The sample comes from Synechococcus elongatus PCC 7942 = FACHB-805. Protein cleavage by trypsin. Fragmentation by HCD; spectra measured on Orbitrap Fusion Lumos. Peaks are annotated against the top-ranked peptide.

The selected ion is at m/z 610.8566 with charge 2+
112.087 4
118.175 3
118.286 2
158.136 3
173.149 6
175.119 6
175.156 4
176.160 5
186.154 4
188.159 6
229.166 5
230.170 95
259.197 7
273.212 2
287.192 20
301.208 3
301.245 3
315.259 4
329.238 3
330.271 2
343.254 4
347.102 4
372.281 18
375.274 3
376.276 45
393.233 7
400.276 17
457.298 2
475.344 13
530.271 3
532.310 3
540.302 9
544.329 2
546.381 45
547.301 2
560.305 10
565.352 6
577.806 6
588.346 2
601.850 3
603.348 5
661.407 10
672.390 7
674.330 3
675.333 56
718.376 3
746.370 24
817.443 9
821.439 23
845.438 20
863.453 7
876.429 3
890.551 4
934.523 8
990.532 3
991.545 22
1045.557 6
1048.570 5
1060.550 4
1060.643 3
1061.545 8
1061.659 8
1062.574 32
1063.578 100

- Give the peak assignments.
  y(1) +K(tmt) 376.276 | y(2) +V 475.344 | y(3) +A 546.381 | y(4) +D 661.407 | y(5) +C(cam) 821.439 | y(6) +I 934.523 | b(1) +(tmt)-G 287.192 | b(2) +I 400.276 | b(3) +C(cam) 560.305 | b(4) +D 675.333 | b(5) +A 746.370 | b(6) +V 845.438 | a(1) 259.197 | a(2) 372.281 | a(3) 532.310 | a(5) 718.376 | a(6) 817.443 | p-H2O++ 601.850 | int. C(cam)DA 347.102 | cleaved tag 230.170

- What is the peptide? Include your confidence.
  (tmt)-GIC(cam)DAVK(tmt)
Posterior probability: 99%